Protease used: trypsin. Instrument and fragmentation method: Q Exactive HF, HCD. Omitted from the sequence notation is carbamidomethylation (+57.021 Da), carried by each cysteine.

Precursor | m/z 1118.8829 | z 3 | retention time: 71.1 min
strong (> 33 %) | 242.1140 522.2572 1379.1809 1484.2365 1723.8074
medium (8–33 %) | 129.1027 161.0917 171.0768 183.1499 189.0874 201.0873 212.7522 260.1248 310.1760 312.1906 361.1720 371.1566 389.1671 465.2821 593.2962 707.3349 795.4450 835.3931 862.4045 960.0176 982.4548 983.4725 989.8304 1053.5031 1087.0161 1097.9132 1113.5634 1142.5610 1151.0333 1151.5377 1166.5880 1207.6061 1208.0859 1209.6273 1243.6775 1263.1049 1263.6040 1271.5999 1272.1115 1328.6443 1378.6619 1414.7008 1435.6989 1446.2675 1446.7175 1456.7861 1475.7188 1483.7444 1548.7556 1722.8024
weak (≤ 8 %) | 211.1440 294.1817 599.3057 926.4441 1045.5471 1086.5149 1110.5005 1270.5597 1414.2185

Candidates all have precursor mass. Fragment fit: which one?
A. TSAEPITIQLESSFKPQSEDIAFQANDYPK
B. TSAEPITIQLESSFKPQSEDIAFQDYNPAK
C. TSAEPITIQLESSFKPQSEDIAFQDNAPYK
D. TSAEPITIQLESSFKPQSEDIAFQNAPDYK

(D)

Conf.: confident, 99%
Annotation: 310.1760 (y2), 522.2572 (y4), 593.2962 (y5), 707.3349 (y6), 835.3931 (y7), 982.4548 (y8), 1053.5031 (y9), 1166.5880 (y10), 1722.8024 (y15), 1086.5149 (y19 2+), 1151.0333 (y20 2+), 1271.5999 (y22 2+), 1378.6619 (y24 2+), 1483.7444 (y26 2+), 189.0874 (b2), 260.1248 (b3), 389.1671 (b4), 599.3057 (b6), 129.1027 (y1-H2O), 1263.6040 (y11-H2O), 1263.1049 (y22-NH3 2+), 171.0768 (b2-H2O), 242.1140 (b3-H2O), 371.1566 (b4-H2O), 1142.5610 (b21-H2O 2+), 161.0917 (a2), 361.1720 (a4), 294.1817 (internal-PIT-H2O), 312.1906 (internal-PIT), 1087.0161 (y19 2+ isotope), 1151.5377 (y20 2+ isotope), 1272.1115 (y22 2+ isotope), 1723.8074 (y15 isotope)